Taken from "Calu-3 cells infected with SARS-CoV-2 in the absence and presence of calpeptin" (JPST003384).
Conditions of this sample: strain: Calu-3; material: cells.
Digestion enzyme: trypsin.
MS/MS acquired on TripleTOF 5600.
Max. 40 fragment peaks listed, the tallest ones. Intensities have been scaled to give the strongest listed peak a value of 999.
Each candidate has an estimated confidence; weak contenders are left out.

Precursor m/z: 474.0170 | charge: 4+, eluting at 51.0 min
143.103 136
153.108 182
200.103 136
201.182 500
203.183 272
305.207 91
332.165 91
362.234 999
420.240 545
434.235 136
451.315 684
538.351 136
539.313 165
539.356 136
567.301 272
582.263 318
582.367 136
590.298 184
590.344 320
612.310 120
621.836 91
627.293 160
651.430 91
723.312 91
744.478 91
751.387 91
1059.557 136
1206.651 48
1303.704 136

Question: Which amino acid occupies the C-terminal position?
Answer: Lysine, written K.

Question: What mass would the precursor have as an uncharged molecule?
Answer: Taking the proton mass 1.00728 off the m/z and then multiplying by 4 gives 1892.039 Da.

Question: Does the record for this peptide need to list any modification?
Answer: Yes - an iTRAQ 8-plex tag on the N-terminus and an iTRAQ 8-plex tag on K12.

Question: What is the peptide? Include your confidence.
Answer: {"[+304.2054]-GVEPPAEEELSK[+304.2054]": "99%"}

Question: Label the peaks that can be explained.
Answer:
- b1, 362.234
- y1, 451.315
- b3, 590.344
- y2, 538.351
- y9, 1303.704
- y3, 651.430
- y8, 1206.651

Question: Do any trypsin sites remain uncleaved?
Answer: No missed sites.

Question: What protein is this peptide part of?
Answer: Gamma-parvin (PARVG, Q9HBI0), residues 15 to 26.

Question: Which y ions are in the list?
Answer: y1, y2, y3, y8 and y9.